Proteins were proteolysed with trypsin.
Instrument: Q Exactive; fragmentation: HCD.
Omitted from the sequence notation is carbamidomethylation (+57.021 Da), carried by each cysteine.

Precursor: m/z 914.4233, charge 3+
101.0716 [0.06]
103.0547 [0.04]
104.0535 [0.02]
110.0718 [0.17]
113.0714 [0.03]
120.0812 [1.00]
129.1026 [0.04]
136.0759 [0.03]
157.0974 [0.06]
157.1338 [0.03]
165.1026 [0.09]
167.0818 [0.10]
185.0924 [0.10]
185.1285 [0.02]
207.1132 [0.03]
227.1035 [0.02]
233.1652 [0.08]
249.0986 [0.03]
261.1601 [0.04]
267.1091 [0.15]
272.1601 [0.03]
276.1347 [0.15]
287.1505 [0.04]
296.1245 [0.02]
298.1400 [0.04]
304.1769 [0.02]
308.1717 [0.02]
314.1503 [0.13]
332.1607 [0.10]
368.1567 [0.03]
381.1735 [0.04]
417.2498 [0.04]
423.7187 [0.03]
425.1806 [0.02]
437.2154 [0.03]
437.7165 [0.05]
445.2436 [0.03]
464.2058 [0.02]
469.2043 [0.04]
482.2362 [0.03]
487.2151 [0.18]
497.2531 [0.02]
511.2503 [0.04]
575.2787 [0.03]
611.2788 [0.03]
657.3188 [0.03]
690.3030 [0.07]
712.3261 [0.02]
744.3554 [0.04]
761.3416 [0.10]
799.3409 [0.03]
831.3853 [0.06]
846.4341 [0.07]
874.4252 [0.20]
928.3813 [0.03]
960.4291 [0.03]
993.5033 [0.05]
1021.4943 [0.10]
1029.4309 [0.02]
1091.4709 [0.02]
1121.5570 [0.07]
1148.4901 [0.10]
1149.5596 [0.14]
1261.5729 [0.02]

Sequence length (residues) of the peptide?
24 residues.

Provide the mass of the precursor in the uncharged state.
The calculation (m/z − 1.00728) × 3 returns 2740.248 Da.

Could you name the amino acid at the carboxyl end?
Threonine (T).

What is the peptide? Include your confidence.
FRCPEALFQPSFLGMESSGIHETT - 0.90

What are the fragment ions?
imm(Q): 101.0716
imm(M): 104.0535
imm(H): 110.0718
imm(F): 120.0812
int PS-CO: 157.0974
int AL-CO: 157.1338
int PS-H2O: 167.0818
int PS: 185.0924
int AL: 185.1285
int PE: 227.1035
int LF-CO: 233.1652
int HE-H2O: 249.0986
int LF: 261.1601
int HE: 267.1091
int FQ: 276.1347
b2-NH3: 287.1505
int PEA: 298.1400
b2: 304.1769
int GIH: 308.1717
int PSF-H2O: 314.1503
int PSF: 332.1607
int HET: 368.1567
b6²⁺: 381.1735
int GIHE: 437.2154
b7²⁺: 437.7165
int PSFL: 445.2436
b3: 464.2058
y4-H2O: 469.2043
y4: 487.2151
b8²⁺: 511.2503
b9²⁺: 575.2787
y6: 657.3188
b5: 690.3030
y7: 744.3554
b6: 761.3416
y8: 831.3853
a7: 846.4341
b7: 874.4252
y9: 960.4291
a8: 993.5033
b8: 1021.4943
y10: 1091.4709
a9: 1121.5570
y11: 1148.4901
b9: 1149.5596
y12: 1261.5729

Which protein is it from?
Sulfotransfer_1 domain-containing protein (A0A1I8G819), residues 874 to 897; number of other genes with the same peptide: 10.